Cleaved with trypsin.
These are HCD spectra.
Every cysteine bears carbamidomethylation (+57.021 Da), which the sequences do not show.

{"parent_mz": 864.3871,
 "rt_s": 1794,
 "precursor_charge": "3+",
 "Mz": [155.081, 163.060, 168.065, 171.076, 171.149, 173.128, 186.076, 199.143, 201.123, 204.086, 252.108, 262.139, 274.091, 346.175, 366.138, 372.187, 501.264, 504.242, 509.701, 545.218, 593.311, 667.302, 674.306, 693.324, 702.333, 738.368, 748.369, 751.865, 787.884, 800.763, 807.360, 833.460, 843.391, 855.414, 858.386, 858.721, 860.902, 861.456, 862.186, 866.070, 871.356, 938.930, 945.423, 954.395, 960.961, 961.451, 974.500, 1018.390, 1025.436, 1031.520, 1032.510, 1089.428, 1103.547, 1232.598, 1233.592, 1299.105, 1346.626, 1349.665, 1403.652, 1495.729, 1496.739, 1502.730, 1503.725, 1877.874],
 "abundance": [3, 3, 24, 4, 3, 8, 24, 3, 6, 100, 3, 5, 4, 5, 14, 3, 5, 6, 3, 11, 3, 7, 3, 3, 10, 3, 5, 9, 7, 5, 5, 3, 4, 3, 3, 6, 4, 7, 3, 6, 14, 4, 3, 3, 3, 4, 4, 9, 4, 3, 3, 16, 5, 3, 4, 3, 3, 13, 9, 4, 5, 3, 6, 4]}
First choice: VTYLVHNFEEGGGVAM[+15.9949]GM[+15.9949]YNQDK
Est. probability: 99%
Monoisotopic mass: 2590.1468 Da
Intensity explained: 37%
Backbone bonds with an ion: 12 of 22
Measured neutral mass: 2590.139 Da
Order not fixed by the main ion series: V1-T2, Y3-F8, G17-M18, N20-Q21, D22-K23
Peak annotations: 173.128 a2, 201.123 b2, 262.139 y2, 346.175 b3-H2O, 372.187 y3-H2O, 504.242 y4, 509.701 y8++, 545.218 y9++, 667.302 y5, 693.324 b13-H2O++, 702.333 b13++, 751.865 b14++, 807.360 y7-CH4SO, 858.386 prec-H2O+++, 858.721 prec-NH3+++, 860.902 b16++, 871.356 y7, 954.395 y8-CH4SO, 974.500 b8, 1018.390 y8, 1025.436 y9-CH4SO, 1089.428 y9, 1103.547 b9, 1232.598 b10, 1233.592 b10 iso1, 1346.626 b12, 1403.652 b13, 1502.730 b14